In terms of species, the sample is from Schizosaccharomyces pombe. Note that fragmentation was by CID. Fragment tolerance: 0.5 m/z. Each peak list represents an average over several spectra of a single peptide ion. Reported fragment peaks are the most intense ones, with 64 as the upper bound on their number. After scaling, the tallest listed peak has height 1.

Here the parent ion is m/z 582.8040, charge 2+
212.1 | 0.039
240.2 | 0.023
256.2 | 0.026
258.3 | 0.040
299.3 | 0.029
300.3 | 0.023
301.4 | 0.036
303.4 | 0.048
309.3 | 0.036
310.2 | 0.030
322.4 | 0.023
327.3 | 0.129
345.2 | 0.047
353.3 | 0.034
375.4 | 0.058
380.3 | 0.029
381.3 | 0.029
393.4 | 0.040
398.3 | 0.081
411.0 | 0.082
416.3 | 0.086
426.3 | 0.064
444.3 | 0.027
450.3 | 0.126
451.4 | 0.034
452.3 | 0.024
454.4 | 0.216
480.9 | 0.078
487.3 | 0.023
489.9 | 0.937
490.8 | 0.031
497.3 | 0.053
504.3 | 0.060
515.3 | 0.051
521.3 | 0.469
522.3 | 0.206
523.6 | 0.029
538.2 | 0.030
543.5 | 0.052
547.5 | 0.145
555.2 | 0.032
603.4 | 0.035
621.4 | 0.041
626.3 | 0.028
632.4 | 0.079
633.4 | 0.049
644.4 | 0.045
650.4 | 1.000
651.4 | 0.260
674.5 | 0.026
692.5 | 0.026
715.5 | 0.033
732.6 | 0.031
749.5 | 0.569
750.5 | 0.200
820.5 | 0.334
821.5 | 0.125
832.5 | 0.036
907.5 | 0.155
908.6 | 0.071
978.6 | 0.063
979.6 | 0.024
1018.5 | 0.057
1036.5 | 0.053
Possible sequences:
1. ADASAVEAFRK [confident, 99%]
Species: Schizosaccharomyces pombe
Residues whose order the peaks leave open: F9-R10
Ions assigned: 240.2 is b3-H2O | 327.3 is b4-H2O | 345.2 is b4 | 398.3 is b5-H2O | 411.0 is y7++ | 416.3 is b5 | 450.3 is y3 | 451.4 is y3 isotope | 454.4 is y8++ | 487.3 is a6 | 489.9 is y9++ | 497.3 is b6-H2O | 504.3 is y4-NH3 | 515.3 is b6 | 521.3 is y4 | 522.3 is y4 isotope | 547.5 is y10++ | 626.3 is b7-H2O | 632.4 is y5-H2O | 644.4 is b7 | 650.4 is y5 | 651.4 is y5 isotope | 715.5 is b8 | 749.5 is y6 | 750.5 is y6 isotope | 820.5 is y7 | 821.5 is y7 isotope | 907.5 is y8 | 908.6 is y8 isotope | 978.6 is y9 | 979.6 is y9 isotope | 1018.5 is b10